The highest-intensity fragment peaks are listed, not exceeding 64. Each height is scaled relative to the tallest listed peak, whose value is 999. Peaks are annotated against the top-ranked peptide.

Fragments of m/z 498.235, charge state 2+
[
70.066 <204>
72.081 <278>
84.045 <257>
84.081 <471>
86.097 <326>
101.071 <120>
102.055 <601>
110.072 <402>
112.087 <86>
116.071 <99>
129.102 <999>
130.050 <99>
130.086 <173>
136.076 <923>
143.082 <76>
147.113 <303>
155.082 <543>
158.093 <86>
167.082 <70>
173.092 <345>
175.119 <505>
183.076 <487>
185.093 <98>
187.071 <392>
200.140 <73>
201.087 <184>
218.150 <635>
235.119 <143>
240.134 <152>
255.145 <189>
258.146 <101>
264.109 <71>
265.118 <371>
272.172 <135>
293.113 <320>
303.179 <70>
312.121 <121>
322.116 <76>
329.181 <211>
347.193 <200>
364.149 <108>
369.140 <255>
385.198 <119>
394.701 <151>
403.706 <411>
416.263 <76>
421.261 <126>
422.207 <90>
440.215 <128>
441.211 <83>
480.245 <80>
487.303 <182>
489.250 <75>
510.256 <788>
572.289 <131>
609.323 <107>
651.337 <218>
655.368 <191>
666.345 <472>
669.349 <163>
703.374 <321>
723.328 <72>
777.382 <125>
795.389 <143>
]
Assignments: 147.113 = y1; 218.150 = y2; 347.193 = y3; 510.256 = y4; 609.323 = y5; 666.345 = y6; 795.389 = y7; 201.087 = b2; 129.102 = y1-H2O; 130.086 = y1-NH3; 200.140 = y2-H2O; 329.181 = y3-H2O; 777.382 = y7-H2O; 183.076 = b2-H2O; 312.121 = b3-H2O; 369.140 = b4-H2O; 102.055 = a1; 173.092 = a2; 187.071 = internal EG; 265.118 = internal YE-CO; 293.113 = internal YE; 364.149 = internal YEA; 72.081 = V immonium; 84.045 = E-H2O immonium; 84.081 = K-NH3 immonium; 136.076 = Y immonium
Sequence: EAEGVYEAK [confident, 99%]
Bond coverage: 7 of 8; Protein match: Titin (Ttn, A2ASS6); Location: 20675-20683; Protein's organism: Mus musculus; Stretches of unproven order: E1-A2

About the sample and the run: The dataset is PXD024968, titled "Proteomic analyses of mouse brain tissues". Origin (species): Mus musculus. The proteins underwent trypsin digestion. Instrument: Q Exactive HF, HCD.